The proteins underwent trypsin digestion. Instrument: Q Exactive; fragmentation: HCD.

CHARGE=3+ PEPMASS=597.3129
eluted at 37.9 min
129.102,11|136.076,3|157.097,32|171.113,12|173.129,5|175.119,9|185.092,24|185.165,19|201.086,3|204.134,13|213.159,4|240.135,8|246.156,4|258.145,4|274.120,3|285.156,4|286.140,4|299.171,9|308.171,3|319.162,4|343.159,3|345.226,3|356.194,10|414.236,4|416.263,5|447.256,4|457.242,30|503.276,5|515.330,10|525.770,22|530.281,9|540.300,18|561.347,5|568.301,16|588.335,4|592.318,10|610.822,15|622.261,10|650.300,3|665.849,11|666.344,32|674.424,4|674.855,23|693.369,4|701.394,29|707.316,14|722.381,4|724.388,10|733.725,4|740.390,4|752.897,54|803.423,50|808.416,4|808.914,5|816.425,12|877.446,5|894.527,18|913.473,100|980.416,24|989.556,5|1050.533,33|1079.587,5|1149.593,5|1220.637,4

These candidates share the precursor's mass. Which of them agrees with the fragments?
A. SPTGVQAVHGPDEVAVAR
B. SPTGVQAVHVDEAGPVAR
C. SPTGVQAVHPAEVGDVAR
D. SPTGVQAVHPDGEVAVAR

SPTGVQAVHPDGEVAVAR, choice D. Tally of matched b and y ions: 22 for A, 20 for B, 22 for C and 24 for D.

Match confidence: 99%
Assigned peaks: 157.10 a2, 171.11 internal AV, 175.12 y1, 185.09 b2, 246.16 y2, 258.15 a3, 285.16 internal GVQ, 286.14 b3, 299.17 internal VQA, 308.17 internal AVH, 343.16 b4, 345.23 y3, 356.19 internal GVQA, 416.26 y4, 457.24 y9++, 515.33 y5, 525.77 y10++, 568.30 y17+++, 610.82 y12++, 665.85 y13-H2O++, 666.34 y13-NH3++, 674.86 y13++, 701.39 y7, 722.38 b8-H2O, 724.39 y14++, 740.39 b8, 752.90 y15++, 803.42 y16++, 808.42 b17++, 808.91 b17++ iso1, 816.43 y8, 877.45 b9, 913.47 y9, 1050.53 y10, 1149.59 y11, 1220.64 y12